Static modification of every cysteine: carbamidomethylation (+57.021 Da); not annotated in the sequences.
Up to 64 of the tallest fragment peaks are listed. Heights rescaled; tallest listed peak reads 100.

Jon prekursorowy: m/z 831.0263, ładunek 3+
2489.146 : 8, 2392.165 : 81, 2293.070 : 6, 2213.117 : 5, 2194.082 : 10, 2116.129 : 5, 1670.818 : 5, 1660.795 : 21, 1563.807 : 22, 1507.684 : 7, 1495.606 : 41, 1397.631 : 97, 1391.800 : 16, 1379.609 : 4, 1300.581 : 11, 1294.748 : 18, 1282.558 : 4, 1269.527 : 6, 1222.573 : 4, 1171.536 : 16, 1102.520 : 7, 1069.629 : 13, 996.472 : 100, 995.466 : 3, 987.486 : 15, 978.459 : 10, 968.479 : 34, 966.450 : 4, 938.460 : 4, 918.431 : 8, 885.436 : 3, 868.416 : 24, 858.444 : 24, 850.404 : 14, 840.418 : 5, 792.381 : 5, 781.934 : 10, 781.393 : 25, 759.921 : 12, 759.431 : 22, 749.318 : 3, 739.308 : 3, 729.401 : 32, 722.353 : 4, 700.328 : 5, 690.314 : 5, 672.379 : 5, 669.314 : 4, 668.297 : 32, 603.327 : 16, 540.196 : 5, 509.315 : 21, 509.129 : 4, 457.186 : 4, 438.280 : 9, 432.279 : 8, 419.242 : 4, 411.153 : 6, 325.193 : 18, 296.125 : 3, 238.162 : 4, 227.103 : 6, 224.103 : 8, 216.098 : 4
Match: SR(+6.02)SESDLSQPES(+79.97)DEEGYALSGR(+6.02) (prob. 99%)
PTMs: a heavy SILAC label on R2, phosphorylation on S12 and a heavy SILAC label on R22; Elemental formula: C84[13C]12H152N29O46P; Calculated mass: 2490.0586 Da; Intensity explained: 58%; Backbone bonds with an ion: 13 of 21; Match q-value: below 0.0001; Source protein: Probable E3 ubiquitin-protein ligase HERC1 (HERC1, Q15751); Taxon: Homo sapiens; Neutral mass: 2490.057 Da; Order taken from the database: S1-D6, L7-S8, P10-E11, G21-R22
What each peak is: 216.10 (internal SQ); 227.10 (internal PE); 238.16 (y2); 325.19 (y3); 438.28 (y4); 509.13 (internal PES(+79.97)D); 509.32 (y5); 668.30 (b6); 672.38 (y6); 729.40 (y7); 739.31 (y13-18^2); 840.42 (a8); 850.40 (b8-18); 858.44 (y8); 868.42 (b8); 968.48 (a9); 978.46 (b9-18); 987.49 (y9); 996.47 (b9); 1102.52 (y10); 1171.54 (y11-98); 1222.57 (b11); 1269.53 (y11); 1300.58 (y12-98); 1397.63 (y13-98); 1495.61 (y13)

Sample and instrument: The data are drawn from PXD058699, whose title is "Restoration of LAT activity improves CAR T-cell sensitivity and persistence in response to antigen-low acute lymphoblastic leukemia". The sample was sourced from Homo sapiens. The proteins underwent trypsin digestion. Instrument for these spectra: Q Exactive HF-X. Fragment m/z values are singly charged equivalents where a charge could be assigned, and as recorded otherwise.